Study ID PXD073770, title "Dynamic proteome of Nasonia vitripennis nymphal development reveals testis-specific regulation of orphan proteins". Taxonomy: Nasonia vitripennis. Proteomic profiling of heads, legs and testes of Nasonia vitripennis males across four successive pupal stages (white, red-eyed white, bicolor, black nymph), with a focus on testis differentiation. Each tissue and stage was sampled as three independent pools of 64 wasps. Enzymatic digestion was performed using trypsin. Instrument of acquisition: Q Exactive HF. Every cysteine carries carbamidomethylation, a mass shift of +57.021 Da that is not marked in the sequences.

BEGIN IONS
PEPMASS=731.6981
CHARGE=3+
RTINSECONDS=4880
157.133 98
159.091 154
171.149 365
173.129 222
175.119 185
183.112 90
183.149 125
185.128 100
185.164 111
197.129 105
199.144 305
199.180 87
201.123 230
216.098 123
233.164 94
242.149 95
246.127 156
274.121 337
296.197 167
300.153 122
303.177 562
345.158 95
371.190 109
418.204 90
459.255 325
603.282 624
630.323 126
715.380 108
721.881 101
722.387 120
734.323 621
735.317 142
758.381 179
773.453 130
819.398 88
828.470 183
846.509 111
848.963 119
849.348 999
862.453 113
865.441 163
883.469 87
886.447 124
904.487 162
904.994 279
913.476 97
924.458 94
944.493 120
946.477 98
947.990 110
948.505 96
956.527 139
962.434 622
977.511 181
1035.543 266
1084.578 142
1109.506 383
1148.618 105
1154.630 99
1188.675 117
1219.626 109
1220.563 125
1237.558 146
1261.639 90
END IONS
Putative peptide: VVKDWSLQQFLDMGQDQR 99%
Monoisotopic mass: 2192.0684 Da | Explained intensity: 51% | Backbone bonds with an ion: 12 of 17 | Protein match: Microtubule-actin cross-linking factor 1 (A0A7M7Q4I4) | Protein's organism: Nasonia vitripennis | Neutral mass: 2192.072 Da
Annotated peaks:
Imm-W 159.091
a2 171.149
internal SL-CO 173.129
y1 175.119
internal SL-H2O 183.112
b2 199.144
internal SL 201.123
internal LQ 242.149
y2 303.177
y3 418.204
y5 603.282
b6 715.380
y6 734.323
b7 828.470
y7 849.348
b8 956.527
y8 962.434
b9 1084.578
y9 1109.506
y10 1237.558